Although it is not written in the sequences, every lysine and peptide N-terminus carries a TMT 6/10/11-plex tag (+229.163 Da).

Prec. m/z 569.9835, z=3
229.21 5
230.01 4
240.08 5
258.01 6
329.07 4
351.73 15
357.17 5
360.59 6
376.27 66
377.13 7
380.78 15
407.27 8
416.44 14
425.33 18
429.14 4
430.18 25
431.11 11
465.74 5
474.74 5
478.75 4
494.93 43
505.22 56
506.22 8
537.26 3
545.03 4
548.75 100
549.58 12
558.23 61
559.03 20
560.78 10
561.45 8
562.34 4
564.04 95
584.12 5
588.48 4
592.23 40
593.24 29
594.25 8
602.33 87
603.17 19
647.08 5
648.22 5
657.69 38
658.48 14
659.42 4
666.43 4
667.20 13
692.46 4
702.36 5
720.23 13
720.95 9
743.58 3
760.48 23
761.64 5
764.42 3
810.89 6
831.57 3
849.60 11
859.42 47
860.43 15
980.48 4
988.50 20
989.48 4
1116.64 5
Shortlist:
1) AQSMLVEQSEK	confident
Mass error: +0.5 ppm | Intensity explained: 61% | Bonds covered: 8 of 10 | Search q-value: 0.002 | Protein match: Dual serine/threonine and tyrosine protein kinase (DSTYK, Q6XUX3) | Taxon: Homo sapiens
Annotation: y1 376.27; y2 505.22; y3 592.23; y4 720.23; y5 849.60; y5^2+ 425.33; y6^2+ 474.74; b2 429.14; b4 647.08; b5 760.48; b5^2+ 380.78; b6 859.42; b6^2+ 430.18; b7 988.50; b7^2+ 494.93; b8 1116.64; b9^2+ 602.33; b10^2+ 667.20; y4-H2O 702.36; b10-H2O^2+ 657.69; p-H2O^3+ 564.04; y1 iso1 377.13; y2 iso1 506.22; b5 iso1 761.64; b6 iso1 860.43; b7 iso1 989.48

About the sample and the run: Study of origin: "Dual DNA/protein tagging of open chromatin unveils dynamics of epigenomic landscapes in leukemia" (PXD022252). Sampled organism(s): Homo sapiens. Sample details: material: nuclear lysate; extract: streptavidin enrichment of biotin-tagged chromatin proteins. The protease here was trypsin. Instrument and fragmentation method: LTQ Orbitrap, CID. MS2 resolution: low (0.5 m/z tolerance).